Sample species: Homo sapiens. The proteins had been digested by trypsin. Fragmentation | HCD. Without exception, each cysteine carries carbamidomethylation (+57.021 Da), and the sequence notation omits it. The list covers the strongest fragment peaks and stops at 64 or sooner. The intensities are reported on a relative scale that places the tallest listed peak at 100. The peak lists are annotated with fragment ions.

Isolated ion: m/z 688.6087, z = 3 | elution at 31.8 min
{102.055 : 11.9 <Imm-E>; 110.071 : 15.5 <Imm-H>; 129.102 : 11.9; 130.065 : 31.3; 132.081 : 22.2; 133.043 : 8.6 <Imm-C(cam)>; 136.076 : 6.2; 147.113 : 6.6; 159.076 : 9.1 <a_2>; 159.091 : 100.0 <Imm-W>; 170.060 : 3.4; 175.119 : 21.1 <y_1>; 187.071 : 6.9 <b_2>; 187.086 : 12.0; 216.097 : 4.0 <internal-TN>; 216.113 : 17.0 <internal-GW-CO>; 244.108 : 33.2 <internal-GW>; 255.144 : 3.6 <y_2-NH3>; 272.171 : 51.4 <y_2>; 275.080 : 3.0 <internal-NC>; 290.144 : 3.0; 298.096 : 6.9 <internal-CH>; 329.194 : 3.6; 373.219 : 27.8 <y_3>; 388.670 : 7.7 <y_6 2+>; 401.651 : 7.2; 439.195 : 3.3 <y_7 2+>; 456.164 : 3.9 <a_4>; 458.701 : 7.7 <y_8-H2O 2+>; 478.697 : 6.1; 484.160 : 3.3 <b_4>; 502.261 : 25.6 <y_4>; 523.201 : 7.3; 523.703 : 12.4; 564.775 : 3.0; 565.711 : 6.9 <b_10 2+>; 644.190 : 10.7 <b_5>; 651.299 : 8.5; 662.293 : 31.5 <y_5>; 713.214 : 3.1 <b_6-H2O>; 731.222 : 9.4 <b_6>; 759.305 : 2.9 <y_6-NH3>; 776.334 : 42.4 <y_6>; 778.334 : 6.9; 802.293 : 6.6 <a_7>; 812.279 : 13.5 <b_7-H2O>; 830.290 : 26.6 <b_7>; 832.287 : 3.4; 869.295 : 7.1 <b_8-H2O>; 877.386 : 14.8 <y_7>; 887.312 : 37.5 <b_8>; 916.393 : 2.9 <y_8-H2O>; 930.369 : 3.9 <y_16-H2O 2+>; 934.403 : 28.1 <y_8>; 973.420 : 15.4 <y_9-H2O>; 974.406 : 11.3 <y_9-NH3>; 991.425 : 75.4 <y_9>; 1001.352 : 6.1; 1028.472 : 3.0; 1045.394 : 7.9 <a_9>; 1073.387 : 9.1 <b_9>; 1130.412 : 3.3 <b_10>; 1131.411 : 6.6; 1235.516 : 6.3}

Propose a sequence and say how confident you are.
#1 GECHCSVGWGGTNCETPR 99%

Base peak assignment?
That's Imm-W at m/z 159.091, in other words the immonium ion of tryptophan.

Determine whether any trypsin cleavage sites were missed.
None present.